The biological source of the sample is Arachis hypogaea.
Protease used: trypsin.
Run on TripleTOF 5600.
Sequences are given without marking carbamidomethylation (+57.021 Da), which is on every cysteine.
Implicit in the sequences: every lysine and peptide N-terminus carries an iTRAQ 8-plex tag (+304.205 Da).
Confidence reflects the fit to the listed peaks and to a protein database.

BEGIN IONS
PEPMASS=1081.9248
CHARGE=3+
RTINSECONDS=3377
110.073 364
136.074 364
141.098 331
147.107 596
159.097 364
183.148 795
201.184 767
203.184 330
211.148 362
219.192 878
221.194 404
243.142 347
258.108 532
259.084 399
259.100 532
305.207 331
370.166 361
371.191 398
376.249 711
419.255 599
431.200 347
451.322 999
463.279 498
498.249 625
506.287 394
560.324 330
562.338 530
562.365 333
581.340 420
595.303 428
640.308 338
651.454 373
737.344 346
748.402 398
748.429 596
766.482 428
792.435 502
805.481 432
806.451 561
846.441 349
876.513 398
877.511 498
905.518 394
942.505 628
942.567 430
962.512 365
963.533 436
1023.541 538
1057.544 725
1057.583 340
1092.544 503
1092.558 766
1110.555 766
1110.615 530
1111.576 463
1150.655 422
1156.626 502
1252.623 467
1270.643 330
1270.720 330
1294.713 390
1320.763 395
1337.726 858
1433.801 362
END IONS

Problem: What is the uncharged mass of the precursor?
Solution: 3242.753 Da, the result of (m/z minus 1.00728) times 3.

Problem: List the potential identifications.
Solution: ASVWGAM[Oxidation]SPIIQEVALNVDSEFQK - near certain

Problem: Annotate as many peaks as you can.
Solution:
internal IQE 371.191
b1 376.249
y1 451.322
b2 463.279
b4 748.429
y5 942.505
y14^2+ 962.512
b7 1023.541
y6 1057.544
b8-18 1092.544
b8 1110.555
y7 1156.626
y8-18 1252.623
y8 1270.643
b11 1433.801

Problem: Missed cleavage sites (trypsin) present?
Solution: It has none.

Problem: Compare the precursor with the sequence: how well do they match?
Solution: We calculate m/z 1081.9108, so the error is +12.9 ppm.